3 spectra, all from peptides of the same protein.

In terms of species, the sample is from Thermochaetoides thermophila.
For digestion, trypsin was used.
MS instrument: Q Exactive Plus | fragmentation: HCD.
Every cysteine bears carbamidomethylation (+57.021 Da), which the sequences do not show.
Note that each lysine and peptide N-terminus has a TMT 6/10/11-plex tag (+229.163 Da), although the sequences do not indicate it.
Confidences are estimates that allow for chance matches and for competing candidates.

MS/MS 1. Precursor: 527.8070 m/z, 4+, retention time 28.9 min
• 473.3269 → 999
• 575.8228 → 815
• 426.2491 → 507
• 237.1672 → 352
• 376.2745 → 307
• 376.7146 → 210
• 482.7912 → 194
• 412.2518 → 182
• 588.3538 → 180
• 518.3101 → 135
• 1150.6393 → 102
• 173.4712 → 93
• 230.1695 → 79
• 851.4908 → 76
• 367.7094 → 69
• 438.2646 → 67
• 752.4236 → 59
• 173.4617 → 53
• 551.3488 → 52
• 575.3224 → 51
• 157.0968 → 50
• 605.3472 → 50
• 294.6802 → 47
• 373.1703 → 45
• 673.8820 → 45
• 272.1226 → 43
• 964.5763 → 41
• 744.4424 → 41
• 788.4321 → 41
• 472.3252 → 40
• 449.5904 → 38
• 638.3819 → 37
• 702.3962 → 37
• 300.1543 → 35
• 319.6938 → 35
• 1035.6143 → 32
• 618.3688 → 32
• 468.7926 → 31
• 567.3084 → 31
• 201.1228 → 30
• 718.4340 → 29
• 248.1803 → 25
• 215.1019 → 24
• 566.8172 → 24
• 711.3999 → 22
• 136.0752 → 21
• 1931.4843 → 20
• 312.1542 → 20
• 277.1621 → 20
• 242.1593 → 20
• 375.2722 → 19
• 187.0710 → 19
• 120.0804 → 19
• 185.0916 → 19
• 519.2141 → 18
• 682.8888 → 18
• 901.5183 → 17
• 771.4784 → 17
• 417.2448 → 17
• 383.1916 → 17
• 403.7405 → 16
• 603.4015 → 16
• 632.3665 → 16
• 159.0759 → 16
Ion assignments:
376.27 y1
473.33 y2
237.17 y2++
588.35 y3
294.68 y3++
744.44 y5
438.26 b2
551.35 b3
638.38 b4
319.69 b4++
752.42 b5
376.71 b5++
851.49 b6
426.25 b6++
964.58 b7
482.79 b7++
1035.61 b8
518.31 b8++
1150.64 b9
575.82 b9++
632.37 b10++
682.89 b11++
711.40 b12++
367.71 b5-H2O++
417.24 b6-H2O++
566.82 b9-H2O++
567.31 b9-NH3++
673.88 b11-H2O++
702.40 b12-H2O++
157.10 internal GV
159.08 internal TG
187.07 internal AD
201.12 internal LS
215.10 internal VD
272.12 internal GVD
300.15 internal LAD
312.15 internal VDP
373.17 internal TGVD
230.17 cleaved tag
Call: AHLSNVLADITGVDPK
P(correct): 99%
Other possibilities: none

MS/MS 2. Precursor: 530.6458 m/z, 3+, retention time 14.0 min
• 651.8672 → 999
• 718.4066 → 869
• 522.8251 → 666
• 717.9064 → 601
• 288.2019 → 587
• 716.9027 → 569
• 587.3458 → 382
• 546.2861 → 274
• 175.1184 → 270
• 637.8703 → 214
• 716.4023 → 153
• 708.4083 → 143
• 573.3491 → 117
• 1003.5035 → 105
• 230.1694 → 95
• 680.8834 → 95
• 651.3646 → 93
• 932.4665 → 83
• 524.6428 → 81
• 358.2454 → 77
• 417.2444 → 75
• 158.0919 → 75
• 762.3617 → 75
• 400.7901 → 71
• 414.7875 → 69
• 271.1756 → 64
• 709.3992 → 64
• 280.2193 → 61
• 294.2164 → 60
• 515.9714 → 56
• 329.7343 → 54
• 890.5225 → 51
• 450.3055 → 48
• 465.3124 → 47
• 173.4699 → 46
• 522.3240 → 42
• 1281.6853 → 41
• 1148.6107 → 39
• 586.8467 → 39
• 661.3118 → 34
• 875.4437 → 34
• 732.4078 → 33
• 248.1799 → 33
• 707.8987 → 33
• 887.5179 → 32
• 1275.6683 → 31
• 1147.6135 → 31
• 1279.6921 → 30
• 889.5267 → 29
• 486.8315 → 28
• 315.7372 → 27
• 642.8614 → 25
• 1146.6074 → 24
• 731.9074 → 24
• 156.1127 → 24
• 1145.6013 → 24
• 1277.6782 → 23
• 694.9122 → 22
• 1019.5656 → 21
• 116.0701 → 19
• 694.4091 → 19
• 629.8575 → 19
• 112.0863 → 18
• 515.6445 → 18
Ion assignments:
175.12 y1
288.20 y2
417.24 y3
546.29 y4
661.31 y5
762.36 y6
875.44 y7
932.47 y8
1003.50 y9
294.22 b1++
329.73 b2++
358.25 b3++
414.79 b4++
465.31 b5++
522.83 b6++
587.35 b7++
651.87 b8++
708.41 b9++
158.09 y1-NH3
271.18 y2-NH3
642.86 b8-H2O++
524.64 p-H2O+++
112.09 imm. R-NH3
230.17 cleaved tag
Call: KAGLTDEELR
P(correct): 99%
Other possibilities: none

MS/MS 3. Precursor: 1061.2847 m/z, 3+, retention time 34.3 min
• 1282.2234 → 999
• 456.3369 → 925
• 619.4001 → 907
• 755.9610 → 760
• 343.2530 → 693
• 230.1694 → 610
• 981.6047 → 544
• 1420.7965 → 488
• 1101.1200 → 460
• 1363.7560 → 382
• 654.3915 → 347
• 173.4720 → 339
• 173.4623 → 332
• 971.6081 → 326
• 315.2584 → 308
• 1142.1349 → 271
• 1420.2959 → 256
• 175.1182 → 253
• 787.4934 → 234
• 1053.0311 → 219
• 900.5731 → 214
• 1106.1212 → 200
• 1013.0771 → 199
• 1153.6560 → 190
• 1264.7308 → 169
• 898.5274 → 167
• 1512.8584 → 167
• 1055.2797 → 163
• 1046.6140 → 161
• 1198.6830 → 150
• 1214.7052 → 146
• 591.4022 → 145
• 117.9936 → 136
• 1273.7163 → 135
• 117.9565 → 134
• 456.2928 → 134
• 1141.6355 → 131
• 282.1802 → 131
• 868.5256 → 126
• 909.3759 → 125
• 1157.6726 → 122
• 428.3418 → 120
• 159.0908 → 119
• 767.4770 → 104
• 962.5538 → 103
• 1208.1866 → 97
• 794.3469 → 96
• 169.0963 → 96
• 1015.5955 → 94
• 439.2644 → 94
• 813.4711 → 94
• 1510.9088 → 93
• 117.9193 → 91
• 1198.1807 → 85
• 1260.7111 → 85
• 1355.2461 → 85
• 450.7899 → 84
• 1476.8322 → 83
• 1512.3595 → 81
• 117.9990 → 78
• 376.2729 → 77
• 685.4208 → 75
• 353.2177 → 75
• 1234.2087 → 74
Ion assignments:
175.12 y1
456.29 y4
654.39 y6
767.48 y7
868.53 y8
981.60 y9
1153.66 y11
1510.91 y12
755.96 y12++
813.47 y13++
898.53 y15++
962.55 y16++
1013.08 y17++
1106.12 y18++
1141.64 y19++
1198.18 y20++
1282.22 y22++
1420.30 y24++
343.25 b1
456.34 b2
619.40 b3
787.49 b5
900.57 b6
971.61 b7
1101.12 b16++
1208.19 b18++
1264.73 b19++
439.26 y4-NH3
1273.72 y22-NH3++
315.26 a1
428.34 a2
591.40 a3
1055.28 p-H2O+++
169.10 internal PA
282.18 internal PAL
353.22 internal PALA
159.09 imm. W
230.17 cleaved tag
1142.13 y19++ isotope
1198.68 y20++ isotope
1420.80 y24++ isotope
Call: IIYPALAWTQGLDKGDLTLPTPALR
P(correct): 99%
Other possibilities: none

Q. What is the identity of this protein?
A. arginine--tRNA ligase (CTHT_0039930, G0S8Q1, Chaetomium thermophilum).

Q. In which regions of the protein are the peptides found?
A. AHLSNVLADITGVDPK (41-56), IIYPALAWTQGLDKGDLTLPTPALR (57-81), KAGLTDEELR (535-544).

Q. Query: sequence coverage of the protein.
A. In residues: 51 of 639, or 8%.